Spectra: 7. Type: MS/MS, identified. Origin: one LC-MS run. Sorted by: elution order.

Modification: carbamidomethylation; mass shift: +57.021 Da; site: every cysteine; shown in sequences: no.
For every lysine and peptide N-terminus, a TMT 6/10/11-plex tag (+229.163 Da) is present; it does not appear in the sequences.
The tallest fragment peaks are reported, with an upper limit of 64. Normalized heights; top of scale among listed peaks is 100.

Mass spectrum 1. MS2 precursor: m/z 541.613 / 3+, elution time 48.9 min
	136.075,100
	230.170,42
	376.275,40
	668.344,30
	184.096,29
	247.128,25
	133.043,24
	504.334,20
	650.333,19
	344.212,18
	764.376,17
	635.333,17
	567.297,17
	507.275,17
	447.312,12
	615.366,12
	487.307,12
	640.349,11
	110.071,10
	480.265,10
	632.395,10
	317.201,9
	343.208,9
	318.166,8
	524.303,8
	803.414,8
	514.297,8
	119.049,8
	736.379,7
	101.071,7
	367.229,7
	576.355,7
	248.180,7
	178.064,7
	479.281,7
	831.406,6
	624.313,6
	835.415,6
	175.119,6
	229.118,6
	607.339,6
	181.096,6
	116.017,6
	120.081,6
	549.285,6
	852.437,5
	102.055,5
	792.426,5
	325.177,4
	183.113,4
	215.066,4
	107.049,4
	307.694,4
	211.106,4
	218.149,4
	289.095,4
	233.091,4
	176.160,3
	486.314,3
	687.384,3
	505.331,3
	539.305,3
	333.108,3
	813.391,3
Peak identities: {"376.275": "y1 +K", "504.334": "y2 +Q", "632.395": "y3 +Q", "792.426": "y4 +C", "317.201": "b1 +S", "480.265": "b2 +Y", "567.297": "b3 +S", "668.344": "b4 +T", "831.406": "b5 +Y", "487.307": "y2-NH3", "615.366": "y3-NH3", "549.285": "b3-H2O", "650.333": "b4-H2O", "813.391": "b5-H2O", "539.305": "a3", "640.349": "a4", "803.414": "a5", "289.095": "int CQ", "101.071": "imm. Q", "133.043": "imm. C(cam)", "136.075": "imm. Y", "230.170": "tag ion"}
Top hit: SYSTYCQQK (very high)
Theoretical neutral mass: 1621.8176 Da | Protein's organism: Bos taurus | Observed mass: 1621.817 Da

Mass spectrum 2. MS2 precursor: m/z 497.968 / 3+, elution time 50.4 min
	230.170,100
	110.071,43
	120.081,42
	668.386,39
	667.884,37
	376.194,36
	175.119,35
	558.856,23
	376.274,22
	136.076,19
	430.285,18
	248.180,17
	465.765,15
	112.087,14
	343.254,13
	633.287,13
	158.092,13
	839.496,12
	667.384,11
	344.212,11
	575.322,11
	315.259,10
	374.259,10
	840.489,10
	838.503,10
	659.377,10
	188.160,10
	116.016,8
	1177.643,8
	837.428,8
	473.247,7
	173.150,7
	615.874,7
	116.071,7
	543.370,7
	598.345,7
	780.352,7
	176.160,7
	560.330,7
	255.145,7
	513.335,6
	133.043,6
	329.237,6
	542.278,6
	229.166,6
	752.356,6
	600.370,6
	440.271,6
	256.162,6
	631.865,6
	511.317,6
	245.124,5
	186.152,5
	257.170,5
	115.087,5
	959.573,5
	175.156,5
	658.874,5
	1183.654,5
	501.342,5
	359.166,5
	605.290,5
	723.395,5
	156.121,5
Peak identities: {"175.119": "y1 +R", "376.194": "y3 +NS", "575.322": "y8^2", "343.254": "b1 +L", "430.285": "b2 +S", "543.370": "b3 +I", "501.342": "b5^2 +TK", "558.856": "b6^2 +D", "615.874": "b7^2 +N", "158.092": "y1-NH3", "245.124": "y2-NH3", "359.166": "y3-NH3", "315.259": "a1", "112.087": "imm. R-NH3", "230.170": "tag ion"}
Top hit: LSITKDNSR (very high)
Theoretical neutral mass: 1490.8822 Da | Protein's organism: Bos taurus | Observed mass: 1490.882 Da

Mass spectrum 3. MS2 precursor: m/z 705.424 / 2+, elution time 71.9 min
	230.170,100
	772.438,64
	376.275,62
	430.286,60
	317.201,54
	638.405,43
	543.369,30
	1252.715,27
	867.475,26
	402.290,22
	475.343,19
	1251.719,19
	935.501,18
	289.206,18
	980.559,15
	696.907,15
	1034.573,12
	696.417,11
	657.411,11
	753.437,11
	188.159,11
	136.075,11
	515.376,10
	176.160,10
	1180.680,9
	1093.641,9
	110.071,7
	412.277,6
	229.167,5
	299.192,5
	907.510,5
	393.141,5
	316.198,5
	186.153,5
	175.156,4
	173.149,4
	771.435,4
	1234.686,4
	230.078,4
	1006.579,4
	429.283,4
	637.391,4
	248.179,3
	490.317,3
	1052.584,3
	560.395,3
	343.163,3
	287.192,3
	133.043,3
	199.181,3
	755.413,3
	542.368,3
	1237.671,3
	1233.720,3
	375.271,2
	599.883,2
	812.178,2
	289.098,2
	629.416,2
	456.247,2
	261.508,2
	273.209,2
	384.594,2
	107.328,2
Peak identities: {"376.275": "y1 +K", "475.343": "y2 +V", "638.405": "y3 +Y", "753.437": "y4 +D", "867.475": "y5 +N", "980.559": "y6 +I", "1093.641": "y7 +L", "317.201": "b1 +S", "430.286": "b2 +L", "543.369": "b3 +I", "657.411": "b4 +N", "772.438": "b5 +D", "935.501": "b6 +Y", "1034.573": "b7 +V", "412.277": "b2-H2O", "755.413": "b5-NH3", "289.206": "a1", "402.290": "a2", "515.376": "a3", "629.416": "a4", "907.510": "a6", "1006.579": "a7", "696.417": "parent-H2O^2", "696.907": "parent-NH3^2", "230.078": "int ND", "343.163": "int IND", "393.141": "int NDY", "456.247": "int LIND", "136.075": "imm. Y", "230.170": "tag ion"}
Top hit: SLINDYVK (very high)
Theoretical neutral mass: 1408.8332 Da | Observed mass: 1408.833 Da

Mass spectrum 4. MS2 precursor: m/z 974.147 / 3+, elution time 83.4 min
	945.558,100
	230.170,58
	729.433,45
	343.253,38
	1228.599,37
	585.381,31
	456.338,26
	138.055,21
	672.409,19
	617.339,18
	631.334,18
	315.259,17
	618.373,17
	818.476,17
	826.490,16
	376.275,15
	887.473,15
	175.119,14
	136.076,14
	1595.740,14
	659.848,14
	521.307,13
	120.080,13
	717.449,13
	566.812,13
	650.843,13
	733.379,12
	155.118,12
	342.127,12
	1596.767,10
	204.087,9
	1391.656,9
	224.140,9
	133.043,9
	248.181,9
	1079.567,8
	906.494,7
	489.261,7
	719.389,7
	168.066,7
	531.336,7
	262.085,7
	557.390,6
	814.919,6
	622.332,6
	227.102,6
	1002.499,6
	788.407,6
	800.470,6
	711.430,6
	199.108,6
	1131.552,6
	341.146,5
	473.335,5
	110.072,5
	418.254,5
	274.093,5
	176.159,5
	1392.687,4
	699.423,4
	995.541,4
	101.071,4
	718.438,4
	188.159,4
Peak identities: {"175.119": "y1 +R", "489.261": "y3 +WQ", "788.407": "y6 +AVE", "887.473": "y7 +V", "1002.499": "y8 +D", "1131.552": "y9 +E", "1228.599": "y10 +P", "1391.656": "y11 +Y", "1595.740": "y13 +GF", "418.254": "b2 +ST", "531.336": "b3 +L", "618.373": "b4 +S", "717.449": "b5 +V", "818.476": "b6 +T", "699.423": "b5-H2O", "800.470": "b6-H2O", "101.071": "imm. Q", "120.080": "imm. F", "133.043": "imm. C(cam)", "136.076": "imm. Y", "230.170": "tag ion"}
Top hit: STLSVTCM[+15.9949]VTGFYPEDVAVEWQR (high)
Theoretical neutral mass: 2919.3986 Da | Observed mass: 2919.419 Da

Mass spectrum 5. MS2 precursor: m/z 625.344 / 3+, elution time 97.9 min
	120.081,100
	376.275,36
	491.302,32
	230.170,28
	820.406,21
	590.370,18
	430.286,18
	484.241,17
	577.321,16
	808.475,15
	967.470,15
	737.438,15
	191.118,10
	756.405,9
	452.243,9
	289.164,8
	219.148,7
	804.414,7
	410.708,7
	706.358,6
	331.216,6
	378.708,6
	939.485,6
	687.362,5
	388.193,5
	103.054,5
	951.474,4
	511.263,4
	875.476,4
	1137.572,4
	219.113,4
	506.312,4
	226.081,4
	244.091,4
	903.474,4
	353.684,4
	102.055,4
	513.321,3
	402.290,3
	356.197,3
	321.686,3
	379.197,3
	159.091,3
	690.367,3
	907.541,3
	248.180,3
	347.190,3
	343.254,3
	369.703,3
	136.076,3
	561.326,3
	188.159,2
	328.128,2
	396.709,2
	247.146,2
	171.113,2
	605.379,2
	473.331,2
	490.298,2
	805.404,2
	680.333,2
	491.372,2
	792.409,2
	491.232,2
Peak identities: {"376.275": "y1 +K", "491.302": "y2 +D", "590.370": "y3 +V", "737.438": "y4 +F", "808.475": "y5 +A", "907.541": "y6 +V", "331.216": "b1 +T", "430.286": "b2 +V", "577.321": "b3 +M[+15.9949]", "706.358": "b4 +E", "820.406": "b5 +N", "967.470": "b6 +F", "1137.572": "b8 +VA", "513.321": "b3-CH4SO", "756.405": "b5-CH4SO", "903.474": "b6-CH4SO", "402.290": "a2", "792.409": "a5", "939.485": "a6", "171.113": "int VA", "191.118": "int AF-CO", "219.113": "int AF", "219.148": "int FV-CO", "226.081": "int EN-H2O", "244.091": "int EN", "247.146": "int FV", "102.055": "imm. E", "120.081": "imm. F", "230.170": "tag ion"}
Top hit: TVM[+15.9949]ENFVAFVDK (very high)
Theoretical neutral mass: 1873.0061 Da | Protein's organism: Bos taurus | Observed mass: 1873.010 Da

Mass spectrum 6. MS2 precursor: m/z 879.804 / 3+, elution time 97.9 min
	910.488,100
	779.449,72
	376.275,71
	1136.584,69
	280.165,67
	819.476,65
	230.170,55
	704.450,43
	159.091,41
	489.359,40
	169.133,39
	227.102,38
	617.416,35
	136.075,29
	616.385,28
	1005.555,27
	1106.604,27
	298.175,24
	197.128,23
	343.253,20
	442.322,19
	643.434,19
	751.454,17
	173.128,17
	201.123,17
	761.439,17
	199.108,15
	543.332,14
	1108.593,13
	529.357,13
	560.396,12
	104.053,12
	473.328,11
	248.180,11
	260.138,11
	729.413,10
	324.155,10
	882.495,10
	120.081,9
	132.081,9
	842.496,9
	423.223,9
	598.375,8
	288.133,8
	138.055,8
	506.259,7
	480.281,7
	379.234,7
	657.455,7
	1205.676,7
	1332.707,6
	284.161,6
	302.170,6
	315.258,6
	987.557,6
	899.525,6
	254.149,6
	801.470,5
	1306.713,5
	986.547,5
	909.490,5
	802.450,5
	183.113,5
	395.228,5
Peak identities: {"376.275": "y1 +K", "489.359": "y2 +L", "643.434": "y4 +PG", "543.332": "b3 +ALE", "729.413": "b4 +W", "842.496": "b5 +I", "899.525": "b6 +G", "986.547": "b7 +S", "529.357": "y3-NH3", "136.075": "imm. Y", "159.091": "imm. W", "230.170": "tag ion", "987.557": "b7+i"}
Top hit: ALEWIGSIDSSGNTGYNPGLK (high)
Theoretical neutral mass: 2636.3852 Da | Protein's organism: Bos taurus | Observed mass: 2636.390 Da

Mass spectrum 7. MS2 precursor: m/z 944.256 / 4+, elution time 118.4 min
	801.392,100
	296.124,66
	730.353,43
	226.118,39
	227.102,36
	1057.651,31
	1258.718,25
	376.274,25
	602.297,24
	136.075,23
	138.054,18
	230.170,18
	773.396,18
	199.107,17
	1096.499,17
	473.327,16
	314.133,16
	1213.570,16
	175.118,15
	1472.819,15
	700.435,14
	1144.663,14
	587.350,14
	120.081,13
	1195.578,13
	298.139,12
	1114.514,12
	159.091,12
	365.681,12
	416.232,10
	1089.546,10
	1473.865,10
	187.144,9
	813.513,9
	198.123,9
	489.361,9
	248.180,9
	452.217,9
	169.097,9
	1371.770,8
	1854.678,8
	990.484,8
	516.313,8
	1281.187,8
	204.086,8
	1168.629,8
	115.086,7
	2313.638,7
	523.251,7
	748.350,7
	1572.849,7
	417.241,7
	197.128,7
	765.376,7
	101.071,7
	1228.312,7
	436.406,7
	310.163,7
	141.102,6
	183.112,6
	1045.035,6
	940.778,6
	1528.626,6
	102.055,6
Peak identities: {"175.118": "y1 +R", "417.241": "y3 +LE", "516.313": "y4 +V", "587.350": "y5 +A", "700.435": "y6 +L", "813.513": "y7 +L", "1057.651": "y9 +PF", "1144.663": "y10 +S", "1258.718": "y11 +N", "1371.770": "y12 +L", "1472.819": "y13 +T", "1168.629": "y22^2", "1281.187": "y24^2 +PQ", "416.232": "b2 +AD", "602.297": "b4 +GE", "730.353": "b5 +Q", "801.392": "b6 +A", "1114.514": "b9 +PES", "1213.570": "b10 +V", "1096.499": "b9-H2O", "1195.578": "b10-H2O", "773.396": "a6", "141.102": "int AP-CO", "169.097": "int AP", "197.128": "int VP", "198.123": "int PQ-CO", "199.107": "int PE-CO", "226.118": "int PQ", "227.102": "int PE", "296.124": "int PES-H2O", "298.139": "int APE", "314.133": "int PES", "523.251": "int PAGPEA", "101.071": "imm. Q", "102.055": "imm. E", "120.081": "imm. F", "230.170": "tag ion"}
Top hit: ADGEQAPESVPQPAGPEALEVTLNSPFLLAVLER (high)
Theoretical neutral mass: 3772.9726 Da | Observed mass: 3772.995 Da

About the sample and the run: Biological source: Bos taurus. The study asks how the plasma proteome of dairy cows changes during the transition from late pregnancy to early lactation, and whether it differs between over-conditioned (high body condition score) and normal cows. Plasma from 5 cows per group at days -49, +7 and +21 relative to calving was measured by TMT 10plex quantitative proteomics, with a pooled internal standard in each plex. Experimental condition: strain: Holstein; material: blood plasma. The peptides result from digestion with trypsin. Acquisition was done on Q Exactive Plus.